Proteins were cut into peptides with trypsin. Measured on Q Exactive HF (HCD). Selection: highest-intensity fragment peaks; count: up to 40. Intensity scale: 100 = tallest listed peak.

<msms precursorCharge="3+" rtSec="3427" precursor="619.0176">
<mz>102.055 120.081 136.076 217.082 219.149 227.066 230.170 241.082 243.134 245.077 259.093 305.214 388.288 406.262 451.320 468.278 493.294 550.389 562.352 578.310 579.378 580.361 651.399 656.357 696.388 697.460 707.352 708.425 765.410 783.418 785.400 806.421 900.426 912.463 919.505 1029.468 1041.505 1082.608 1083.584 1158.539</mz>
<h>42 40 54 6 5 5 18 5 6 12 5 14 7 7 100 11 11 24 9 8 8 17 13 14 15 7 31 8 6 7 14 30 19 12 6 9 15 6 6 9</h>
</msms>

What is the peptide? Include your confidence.
1. (tmtpro)-ASDEVLEVEQK(tmtpro), 0.99

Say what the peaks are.
  102.055 imm E
  305.214 tag ion
  451.320 y_1
  562.352 y_2-17
  578.310 b_3
  579.378 y_2
  707.352 b_4
  708.425 y_3
  806.421 b_5
  919.505 b_6
Another precursor seems to contribute: (tmtpro)-TSYEDEEFVK(tmtpro) [z=3] - b_2 493.294, y_2 550.389, b_3 656.357, y_3 697.460, b_4 785.400, b_5 900.426, b_6 1029.468